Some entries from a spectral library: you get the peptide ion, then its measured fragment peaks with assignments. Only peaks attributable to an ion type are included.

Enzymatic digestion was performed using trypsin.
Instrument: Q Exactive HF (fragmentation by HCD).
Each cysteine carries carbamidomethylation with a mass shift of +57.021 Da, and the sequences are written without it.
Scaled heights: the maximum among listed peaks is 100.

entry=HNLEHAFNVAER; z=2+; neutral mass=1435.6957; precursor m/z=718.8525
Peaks
* 110.0713,100 (Imm-H)
* 175.1184,24 (y1)
* 200.1387,9 (NL-CO internal)
* 224.1142,6 (a2)
* 228.1335,6 (NL internal)
* 235.0817,14 (b2-NH3)
* 252.1084,56 (b2)
* 347.1815,25 (b3-H2O)
* 357.1758,4 (NLE internal)
* 365.1921,11 (b3)
* 375.1979,6 (y3)
* 472.2395,6 (y8^2)
* 477.2076,5 (b4-NH3)
* 494.2339,14 (b4)
* 588.3057,7 (y5)
* 603.3024,4 (a5)
* 631.2944,5 (b5)
* 650.3220,8 (y11^2)
* 702.3307,5 (b6)
* 710.3429,6 (precursor-NH3^2)
* 735.3772,19 (y6)
* 806.4145,30 (y7)
* 943.4726,42 (y8)
* 1072.5143,24 (y9)
* 1185.5983,30 (y10)
* 1299.6396,15 (y11)
P(correct): 99%